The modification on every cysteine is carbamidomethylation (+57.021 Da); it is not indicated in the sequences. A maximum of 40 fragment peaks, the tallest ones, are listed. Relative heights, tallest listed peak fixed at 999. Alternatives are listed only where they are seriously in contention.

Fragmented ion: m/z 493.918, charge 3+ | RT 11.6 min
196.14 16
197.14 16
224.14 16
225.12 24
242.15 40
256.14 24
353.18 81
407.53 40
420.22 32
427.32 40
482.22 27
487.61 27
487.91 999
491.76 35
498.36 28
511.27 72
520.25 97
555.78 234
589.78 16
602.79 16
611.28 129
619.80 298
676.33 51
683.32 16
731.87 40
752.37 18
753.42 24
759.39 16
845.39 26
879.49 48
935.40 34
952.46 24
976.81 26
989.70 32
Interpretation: QLQAAERGDAHQR
Estimated probability: 99%
Modified residues: none
Monoisotopic mass: 1478.7338 Da
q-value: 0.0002
Order not shown by the fragments: Q1-L2, A5-E6, G8-D9, A10-R13
Peak identities: 511.27 (y4) | 256.14 (y4^2) | 683.32 (y6) | 420.22 (y7^2) | 520.25 (y9^2) | 555.78 (y10^2) | 619.80 (y11^2) | 242.15 (b2) | 611.28 (y11-17^2) | 224.14 (b2-18) | 225.12 (b2-17) | 353.18 (b3-17) | 952.46 (b9-17) | 487.91 (parent-18^3)

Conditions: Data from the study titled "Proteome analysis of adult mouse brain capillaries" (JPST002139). This one is from Mus musculus. Conditions of this sample: time: adult. Cleaved with trypsin. Acquisition was done on TripleTOF 5600.